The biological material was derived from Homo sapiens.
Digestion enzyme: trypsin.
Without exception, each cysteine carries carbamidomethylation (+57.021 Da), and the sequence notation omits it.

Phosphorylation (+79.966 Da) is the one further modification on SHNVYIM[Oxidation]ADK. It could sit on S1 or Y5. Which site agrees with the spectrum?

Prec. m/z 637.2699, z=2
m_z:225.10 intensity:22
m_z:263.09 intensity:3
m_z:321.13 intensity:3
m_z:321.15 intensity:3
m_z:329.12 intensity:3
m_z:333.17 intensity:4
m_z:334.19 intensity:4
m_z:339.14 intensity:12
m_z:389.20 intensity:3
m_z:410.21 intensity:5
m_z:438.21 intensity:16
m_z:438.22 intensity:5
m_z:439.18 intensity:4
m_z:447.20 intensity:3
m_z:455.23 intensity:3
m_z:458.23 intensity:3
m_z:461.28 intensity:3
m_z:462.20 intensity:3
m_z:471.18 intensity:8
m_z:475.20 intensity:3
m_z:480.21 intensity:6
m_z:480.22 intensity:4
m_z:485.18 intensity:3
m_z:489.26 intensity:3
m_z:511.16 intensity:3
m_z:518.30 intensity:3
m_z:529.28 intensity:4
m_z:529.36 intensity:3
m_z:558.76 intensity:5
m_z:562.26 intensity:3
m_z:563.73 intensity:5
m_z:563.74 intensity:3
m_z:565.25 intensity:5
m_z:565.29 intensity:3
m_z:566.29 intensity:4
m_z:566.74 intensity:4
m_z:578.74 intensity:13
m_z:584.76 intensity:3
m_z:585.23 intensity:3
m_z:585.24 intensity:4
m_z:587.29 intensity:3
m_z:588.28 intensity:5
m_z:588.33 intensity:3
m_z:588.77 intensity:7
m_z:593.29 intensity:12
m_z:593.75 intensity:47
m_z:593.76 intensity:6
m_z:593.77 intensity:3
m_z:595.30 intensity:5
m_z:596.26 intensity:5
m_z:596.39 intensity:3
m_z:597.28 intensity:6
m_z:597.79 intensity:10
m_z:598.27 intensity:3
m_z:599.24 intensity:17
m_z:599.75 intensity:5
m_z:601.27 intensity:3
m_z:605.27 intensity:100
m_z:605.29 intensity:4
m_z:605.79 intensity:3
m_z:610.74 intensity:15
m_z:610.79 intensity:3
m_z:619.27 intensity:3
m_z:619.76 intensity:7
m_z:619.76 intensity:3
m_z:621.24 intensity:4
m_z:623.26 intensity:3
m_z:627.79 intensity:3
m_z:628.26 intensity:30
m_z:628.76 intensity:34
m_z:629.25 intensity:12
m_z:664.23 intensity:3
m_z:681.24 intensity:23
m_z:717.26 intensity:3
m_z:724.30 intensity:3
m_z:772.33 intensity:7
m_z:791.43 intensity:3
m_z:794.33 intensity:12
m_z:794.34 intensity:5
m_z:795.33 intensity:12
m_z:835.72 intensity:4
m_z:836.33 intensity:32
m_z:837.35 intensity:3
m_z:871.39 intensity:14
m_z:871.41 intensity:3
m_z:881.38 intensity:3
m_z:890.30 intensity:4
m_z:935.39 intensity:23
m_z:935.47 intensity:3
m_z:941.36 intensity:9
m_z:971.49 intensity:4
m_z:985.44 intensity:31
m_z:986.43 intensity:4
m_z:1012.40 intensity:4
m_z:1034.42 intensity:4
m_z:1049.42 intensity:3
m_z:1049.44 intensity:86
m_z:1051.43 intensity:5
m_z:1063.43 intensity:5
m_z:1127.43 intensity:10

The modification must be on Y5, not on S1, to fit y9^2 at 593.75, y6 at 836.33 and y8 at 1049.44. The location is Y5: SHNVY[Phospho]IM[Oxidation]ADK.

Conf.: 99%
Matched peaks: 333.17: y3 +ADK, 480.21: y4 +M[Oxidation], 593.29: y5 +I, 836.33: y6 +Y[Phospho], 935.39: y7 +V, 1049.44: y8 +N, 593.75: y9^2 +H, 225.10: b2 +SH, 339.14: b3 +N, 438.21: b4 +V, 681.24: b5 +Y[Phospho], 794.33: b6 +I, 941.36: b7 +M[Oxidation], 471.18: b7^2, 1012.40: b8 +A, 1127.43: b9 +D, 462.20: y4-H2O, 772.33: y6-CH4SO, 871.39: y7-CH4SO, 985.44: y8-CH4SO, 585.24: y9-NH3^2, 321.13: b3-H2O, 1063.43: b9-CH4SO, 410.21: a4, 588.28: p-H3PO4^2, 605.27: p-CH4SO^2, 628.26: p-H2O^2, 628.76: p-NH3^2, 795.33: b6 isotope